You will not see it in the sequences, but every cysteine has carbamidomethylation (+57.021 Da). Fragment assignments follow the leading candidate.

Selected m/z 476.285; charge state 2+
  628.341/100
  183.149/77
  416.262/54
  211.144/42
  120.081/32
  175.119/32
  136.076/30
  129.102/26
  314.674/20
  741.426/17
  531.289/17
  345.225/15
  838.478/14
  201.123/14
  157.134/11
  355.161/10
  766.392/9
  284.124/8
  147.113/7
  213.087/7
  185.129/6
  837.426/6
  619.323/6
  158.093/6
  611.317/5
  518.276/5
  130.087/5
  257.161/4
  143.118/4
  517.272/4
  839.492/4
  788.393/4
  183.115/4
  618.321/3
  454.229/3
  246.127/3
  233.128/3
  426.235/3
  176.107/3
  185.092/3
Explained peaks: y1 +R = 175.119; y3 +AV = 345.225; y4 +A = 416.262; y5 +D = 531.289; y6 +P = 628.341; y6++ = 314.674; y7 +L = 741.426; y8 +P = 838.478; b2 +IP = 211.144; y1-NH3 = 158.093; y2-NH3 = 257.161; y6-NH3 = 611.317; a2 = 183.149; internal PD-CO = 185.092; internal PD = 213.087; internal PDA = 284.124; internal PDAA = 355.161; internal PDAAV = 454.229
Best match: IPLPDAAVR [firm, 99%]
Mods: none
Calculated monoisotopic mass: 950.5549 Da
Bonds covered: 7 of 8
Protein's organism: Treponema denticola
Order not fixed by the main ion series: A7-V8

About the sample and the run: In terms of species, the sample is from Treponema denticola ATCC 35405. The sample: strain: ATCC 35405. Proteins were proteolysed with trypsin. The measurements were made on Q Exactive.